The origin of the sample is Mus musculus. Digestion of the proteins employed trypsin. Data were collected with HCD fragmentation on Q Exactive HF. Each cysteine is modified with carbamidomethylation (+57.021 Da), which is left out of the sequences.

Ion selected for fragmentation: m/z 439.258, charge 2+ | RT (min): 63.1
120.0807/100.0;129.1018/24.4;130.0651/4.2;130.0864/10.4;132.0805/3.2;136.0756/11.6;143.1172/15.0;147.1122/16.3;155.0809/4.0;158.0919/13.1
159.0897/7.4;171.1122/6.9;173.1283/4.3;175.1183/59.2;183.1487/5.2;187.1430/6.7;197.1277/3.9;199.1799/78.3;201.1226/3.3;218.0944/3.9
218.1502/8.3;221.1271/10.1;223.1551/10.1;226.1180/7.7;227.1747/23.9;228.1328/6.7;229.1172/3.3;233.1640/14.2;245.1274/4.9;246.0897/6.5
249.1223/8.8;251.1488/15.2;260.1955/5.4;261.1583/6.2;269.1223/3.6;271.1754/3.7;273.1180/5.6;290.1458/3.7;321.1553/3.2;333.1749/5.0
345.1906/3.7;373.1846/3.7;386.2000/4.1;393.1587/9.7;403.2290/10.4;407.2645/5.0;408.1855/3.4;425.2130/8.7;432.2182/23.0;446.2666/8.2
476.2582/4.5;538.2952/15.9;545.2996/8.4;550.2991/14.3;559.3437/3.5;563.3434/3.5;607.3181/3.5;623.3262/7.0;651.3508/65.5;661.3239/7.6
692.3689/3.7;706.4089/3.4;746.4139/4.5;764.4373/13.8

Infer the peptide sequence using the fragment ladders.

Converting the precursor at m/z 439.258 (2+) to neutral mass gives 876.501 Da.

We read the y series from the C-terminus, starting from water plus a proton (19.018):
y1 175.1183: +156.1005 = R
y2 290.1458: +115.0275 = D
y3 403.2290: +113.0832 = L/I
y4 550.2991: +147.0701 = F
y5 651.3508: +101.0517 = T
y6 764.4373: +113.0865 = L/I
What is left from the last y ion to MH+: 113.07 = L/I

Match = LLTFLDR, mass (calc.) = 876.507 Da. These steps cannot tell L from I.

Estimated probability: 99%
Labelled peaks: {"imm. F": 120.0807, "a2": 199.1799, "y5": 651.3508, "y1": 175.1183, "b2": 227.1747, "y4": 550.2991, "int FL-CO": 233.1640, "y6": 764.4373, "y1-NH3": 158.0919, "y3": 403.2290, "int TF-CO": 221.1271, "int TF": 249.1223, "int FL": 261.1583, "y2-NH3": 273.1180, "y6-H2O": 746.4139, "y3-NH3": 386.2000, "y2": 290.1458, "int LD": 229.1172, "int LD-CO": 201.1226}
Likely interfering peptide: HLPGAFFLGAER, charge 3, m/z 438.90; its peaks: b2 251.1488, y4 432.2182, b5 476.2582, b6 623.3262, y6 692.3689